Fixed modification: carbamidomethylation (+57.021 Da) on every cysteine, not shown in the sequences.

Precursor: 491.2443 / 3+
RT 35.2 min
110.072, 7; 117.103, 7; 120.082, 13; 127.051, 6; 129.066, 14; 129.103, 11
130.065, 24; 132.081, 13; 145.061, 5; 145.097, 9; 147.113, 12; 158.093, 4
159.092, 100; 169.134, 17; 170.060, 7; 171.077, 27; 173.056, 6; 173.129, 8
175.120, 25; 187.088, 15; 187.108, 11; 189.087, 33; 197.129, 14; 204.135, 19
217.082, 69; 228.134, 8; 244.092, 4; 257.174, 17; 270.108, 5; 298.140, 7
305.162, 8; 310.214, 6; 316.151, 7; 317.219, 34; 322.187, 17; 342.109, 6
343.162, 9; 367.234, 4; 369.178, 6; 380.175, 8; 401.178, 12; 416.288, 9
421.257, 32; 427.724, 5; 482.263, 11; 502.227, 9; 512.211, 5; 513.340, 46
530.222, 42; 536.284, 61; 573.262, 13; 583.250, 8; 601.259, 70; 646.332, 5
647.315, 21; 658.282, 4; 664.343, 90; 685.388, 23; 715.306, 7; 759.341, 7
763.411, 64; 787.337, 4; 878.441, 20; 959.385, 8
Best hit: ERDEAWGDPVLGK (99%)
Modified residues: none; Chemical formula: C64H98N18O22; Calculated mass: 1470.7103 Da; Precursor mass error: +0.5 ppm; Matched intensity: 44%; Bonds covered: 9 of 12; Measured neutral mass: 1470.711 Da
Identified fragments:
129.103,y1-H2O
145.061,internal-GD-CO
147.113,y1
159.092,imm(W)
169.134,internal-PV-CO
173.056,internal-GD
187.108,y2-NH3
197.129,internal-PV
204.135,y2
257.174,y5^2
270.108,internal-GDP
310.214,internal-PVL
317.219,y3
367.234,internal-PVLG
369.178,internal-GDPV
401.178,b3
416.288,y4
427.724,y8-NH3^2
502.227,a4
512.211,b4-H2O
513.340,y5
530.222,b4
573.262,a5
583.250,b5-H2O
601.259,b5
685.388,y7
759.341,a6
787.337,b6
959.385,b8
Further peaks fit a co-eluting peptide: TDVQDVFR (2+, m/z 490.25): y1 175.120, b2 217.082, b3 316.151, y2 322.187, y3 421.257, y4 536.284, y5 664.343, y6 763.411, y7 878.441

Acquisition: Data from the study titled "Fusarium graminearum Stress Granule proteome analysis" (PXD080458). This one is from Fusarium graminearum. Conditions of this sample: extract: stress granule-enriched fraction. The proteins underwent trypsin digestion. Instrument for these spectra: Q Exactive.